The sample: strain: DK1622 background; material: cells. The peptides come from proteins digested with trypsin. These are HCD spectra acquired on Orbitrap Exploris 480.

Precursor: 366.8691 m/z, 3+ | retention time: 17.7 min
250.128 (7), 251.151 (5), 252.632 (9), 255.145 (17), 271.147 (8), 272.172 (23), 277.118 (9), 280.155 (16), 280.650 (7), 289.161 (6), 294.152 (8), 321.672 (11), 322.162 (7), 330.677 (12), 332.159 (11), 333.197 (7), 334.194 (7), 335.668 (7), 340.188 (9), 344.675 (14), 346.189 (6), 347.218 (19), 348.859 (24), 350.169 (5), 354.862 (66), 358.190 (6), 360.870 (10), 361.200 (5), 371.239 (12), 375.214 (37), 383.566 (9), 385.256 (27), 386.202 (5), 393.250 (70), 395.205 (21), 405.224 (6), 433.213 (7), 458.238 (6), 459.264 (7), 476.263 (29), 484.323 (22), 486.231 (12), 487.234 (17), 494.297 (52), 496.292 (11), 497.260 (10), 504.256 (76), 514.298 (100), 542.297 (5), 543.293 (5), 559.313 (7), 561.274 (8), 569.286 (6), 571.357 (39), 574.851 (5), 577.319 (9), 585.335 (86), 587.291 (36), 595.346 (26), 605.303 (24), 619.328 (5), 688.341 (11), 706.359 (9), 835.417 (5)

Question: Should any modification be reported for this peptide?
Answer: The answer is no.

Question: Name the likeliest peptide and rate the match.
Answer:
* ARFETTFVK (99%)

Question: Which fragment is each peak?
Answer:
252.632	b4 2+
294.152	b5-H2O 2+
332.159	int TTF-H2O
344.675	b6-H2O 2+
347.218	a3
350.169	int TTF
358.190	b3-NH3
360.870	precursor-H2O 3+
375.214	b3
393.250	y3
476.263	a4
487.234	b4-NH3
494.297	y4
504.256	b4
587.291	b5-H2O
595.346	y5
605.303	b5
688.341	b6-H2O
835.417	b7-H2O